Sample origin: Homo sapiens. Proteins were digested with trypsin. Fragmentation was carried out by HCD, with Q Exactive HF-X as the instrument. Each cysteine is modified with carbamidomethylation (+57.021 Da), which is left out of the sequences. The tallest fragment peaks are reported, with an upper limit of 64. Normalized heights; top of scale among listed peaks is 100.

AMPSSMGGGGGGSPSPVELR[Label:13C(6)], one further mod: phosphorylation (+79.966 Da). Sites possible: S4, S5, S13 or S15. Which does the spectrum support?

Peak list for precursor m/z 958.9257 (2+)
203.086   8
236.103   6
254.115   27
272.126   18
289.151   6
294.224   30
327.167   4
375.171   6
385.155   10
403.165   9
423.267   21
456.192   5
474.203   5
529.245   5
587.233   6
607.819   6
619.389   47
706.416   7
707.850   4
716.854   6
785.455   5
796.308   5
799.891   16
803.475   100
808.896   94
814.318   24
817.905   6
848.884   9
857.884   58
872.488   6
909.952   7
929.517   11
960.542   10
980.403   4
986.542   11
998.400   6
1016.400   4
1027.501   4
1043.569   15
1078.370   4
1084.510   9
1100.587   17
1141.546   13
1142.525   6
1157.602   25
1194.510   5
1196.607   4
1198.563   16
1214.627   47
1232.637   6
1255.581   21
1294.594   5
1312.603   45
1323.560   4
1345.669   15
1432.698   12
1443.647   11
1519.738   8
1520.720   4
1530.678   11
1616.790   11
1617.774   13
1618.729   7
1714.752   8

The modification lies on S13, hence AMPSSMGGGGGGS[Phospho]PSPVELR[Label:13C(6)]. The site that agrees with y(6) at 706.416 and y(7) at 803.475 is S13 and not S15. Placement on S13 fits y(12) at 1198.563, y(13) at 1255.581 and y(14) at 1312.603; placement on S5 does not. The ion evidence from y(12) at 1198.563, y(13) at 1255.581 and y(14) at 1312.603 matches a modified S13 and not a modification on S4.

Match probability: 99%
Peaks accounted for: 203.09 b(2), 254.12 internal PSS-H2O, 272.13 internal PSS, 294.22 y(2), 403.17 internal MPSS, 423.27 y(3), 456.19 b(5)-H2O, 474.20 b(5), 587.23 b(6)-H2O, 607.82 y(14)-H3PO4 2+, 619.39 y(5), 706.42 y(6), 716.85 y(16)-H3PO4 2+, 803.48 y(7), 808.90 y(18)-H3PO4 2+, 848.88 y(18)-H2O 2+, 857.88 y(18) 2+, 872.49 y(8)-H3PO4, 929.52 y(9)-H3PO4, 986.54 y(10)-H3PO4, 1016.40 b(13)-H3PO4, 1027.50 y(9), 1043.57 y(11)-H3PO4, 1084.51 y(10), 1100.59 y(12)-H3PO4, 1141.55 y(11), 1157.60 y(13)-H3PO4, 1198.56 y(12), 1214.63 y(14)-H3PO4, 1255.58 y(13), 1294.59 y(14)-H2O, 1312.60 y(14), 1345.67 y(15)-H3PO4, 1432.70 y(16)-H3PO4, 1443.65 y(15), 1519.74 y(17)-H3PO4, 1530.68 y(16), 1616.79 y(18)-H3PO4, 1714.75 y(18)